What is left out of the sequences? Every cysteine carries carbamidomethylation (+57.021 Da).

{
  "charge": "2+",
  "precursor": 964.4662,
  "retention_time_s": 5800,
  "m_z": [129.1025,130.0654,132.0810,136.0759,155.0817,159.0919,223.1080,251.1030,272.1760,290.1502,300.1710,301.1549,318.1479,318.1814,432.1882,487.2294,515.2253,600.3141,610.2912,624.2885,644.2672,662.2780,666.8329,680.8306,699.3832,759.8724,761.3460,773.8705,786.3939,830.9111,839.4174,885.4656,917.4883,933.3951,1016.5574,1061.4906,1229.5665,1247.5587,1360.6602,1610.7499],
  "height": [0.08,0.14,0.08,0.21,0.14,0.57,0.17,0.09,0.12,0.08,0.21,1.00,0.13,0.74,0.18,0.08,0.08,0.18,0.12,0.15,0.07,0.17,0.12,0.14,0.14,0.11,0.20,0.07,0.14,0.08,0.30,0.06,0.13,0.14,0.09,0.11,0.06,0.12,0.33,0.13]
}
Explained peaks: 318.1814 -> y2; 917.4883 -> y7; 1016.5574 -> y8; 839.4174 -> y14^2; 251.1030 -> b2; 1610.7499 -> b14; 300.1710 -> y2-H2O; 830.9111 -> y14-NH3^2; 223.1080 -> a2; 318.1479 -> int PGY; 432.1882 -> int PGYN; 487.2294 -> int GDKW; 662.2780 -> int PGYNTE; 136.0759 -> immonium Y; 159.0919 -> immonium W
Rank 1: YSPGYNTEVGDKWIWL, very likely, 90%
Modified residues: none
Precursor mass error: +1.4 ppm
Matched intensity: 45%
Organism: Homo sapiens
Measured neutral mass: 1926.918 Da
Order not shown by the fragments: Y1-S2, P3-E8, G10-I14, W15-L16

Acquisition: The specimen is from Homo sapiens. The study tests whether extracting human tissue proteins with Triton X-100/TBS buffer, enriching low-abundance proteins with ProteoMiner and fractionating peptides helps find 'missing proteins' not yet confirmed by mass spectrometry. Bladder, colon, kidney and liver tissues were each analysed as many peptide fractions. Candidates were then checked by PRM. Sample conditions: material: kidney tissue; method: LC-MS/MS, Q Exactive HF. Fragmented using HCD.